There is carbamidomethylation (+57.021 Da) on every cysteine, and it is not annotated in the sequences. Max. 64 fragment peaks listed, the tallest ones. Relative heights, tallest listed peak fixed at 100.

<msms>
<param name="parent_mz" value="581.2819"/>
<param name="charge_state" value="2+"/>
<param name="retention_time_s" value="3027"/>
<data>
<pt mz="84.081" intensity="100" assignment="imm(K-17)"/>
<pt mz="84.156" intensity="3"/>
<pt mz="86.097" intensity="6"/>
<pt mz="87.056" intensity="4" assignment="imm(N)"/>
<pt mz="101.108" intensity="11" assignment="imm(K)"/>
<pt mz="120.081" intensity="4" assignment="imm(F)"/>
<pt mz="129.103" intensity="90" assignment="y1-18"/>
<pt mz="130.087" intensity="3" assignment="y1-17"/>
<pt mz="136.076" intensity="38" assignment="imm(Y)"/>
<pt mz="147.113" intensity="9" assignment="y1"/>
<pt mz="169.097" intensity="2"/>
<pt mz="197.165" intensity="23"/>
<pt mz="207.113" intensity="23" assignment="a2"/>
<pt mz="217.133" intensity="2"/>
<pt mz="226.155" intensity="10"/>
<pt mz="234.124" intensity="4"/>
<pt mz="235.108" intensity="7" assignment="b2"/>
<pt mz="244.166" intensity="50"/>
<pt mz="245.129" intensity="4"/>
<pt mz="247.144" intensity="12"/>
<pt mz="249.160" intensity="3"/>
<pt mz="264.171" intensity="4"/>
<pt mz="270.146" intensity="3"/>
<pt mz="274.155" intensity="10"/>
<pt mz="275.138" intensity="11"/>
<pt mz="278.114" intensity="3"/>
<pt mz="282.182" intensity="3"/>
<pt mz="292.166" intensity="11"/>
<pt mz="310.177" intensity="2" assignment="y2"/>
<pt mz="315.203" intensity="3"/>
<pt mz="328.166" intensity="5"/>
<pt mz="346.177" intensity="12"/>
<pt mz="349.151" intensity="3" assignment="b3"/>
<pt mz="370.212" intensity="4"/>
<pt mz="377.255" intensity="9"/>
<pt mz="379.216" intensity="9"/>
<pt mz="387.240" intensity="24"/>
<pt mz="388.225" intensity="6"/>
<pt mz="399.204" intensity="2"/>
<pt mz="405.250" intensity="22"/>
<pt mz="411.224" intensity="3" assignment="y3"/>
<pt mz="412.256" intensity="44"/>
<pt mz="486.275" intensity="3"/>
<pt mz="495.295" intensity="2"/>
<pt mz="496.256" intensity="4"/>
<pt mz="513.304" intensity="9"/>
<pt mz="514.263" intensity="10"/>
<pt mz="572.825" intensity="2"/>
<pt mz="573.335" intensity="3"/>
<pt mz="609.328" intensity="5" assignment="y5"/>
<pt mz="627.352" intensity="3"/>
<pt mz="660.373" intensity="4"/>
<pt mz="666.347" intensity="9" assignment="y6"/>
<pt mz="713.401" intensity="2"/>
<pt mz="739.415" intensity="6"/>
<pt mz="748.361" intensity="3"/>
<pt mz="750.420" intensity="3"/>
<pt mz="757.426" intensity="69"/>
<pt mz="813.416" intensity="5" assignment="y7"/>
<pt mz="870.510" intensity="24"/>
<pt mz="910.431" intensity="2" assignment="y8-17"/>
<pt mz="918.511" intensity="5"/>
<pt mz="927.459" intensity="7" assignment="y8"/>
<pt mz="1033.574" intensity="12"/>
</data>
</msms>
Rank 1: AYNFGPTTYK
Match confidence: very high
PTMs: none; Molecular formula: C55H76N12O16; Theoretical neutral mass: 1160.5502 Da; Precursor mass error: -0.8 ppm; Cleavages seen: 7 of 9; From protein: TonB-dependent receptor, plug (PBR_2272, D8DYL4); Residues: 657-666
Probable co-eluting peptide: KYLPFTPAPK, 2+, precursor 581.34. Ions: 244.166 = y2, 292.166 = b2, 315.203 = y3, 405.250 = b3, 412.256 = y4, 513.304 = y5, 660.373 = y6, 750.420 = b6, 757.426 = y7, 870.510 = y8, 918.511 = b8, 1033.574 = y9

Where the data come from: The sample analysed here came from Segatella baroniae B14. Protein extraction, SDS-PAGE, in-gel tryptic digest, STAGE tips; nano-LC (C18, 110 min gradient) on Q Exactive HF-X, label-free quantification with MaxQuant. Conditions of this sample: strain: B14; material: cells; medium: M2-B. The digesting enzyme was trypsin. Peptide fragmentation: HCD.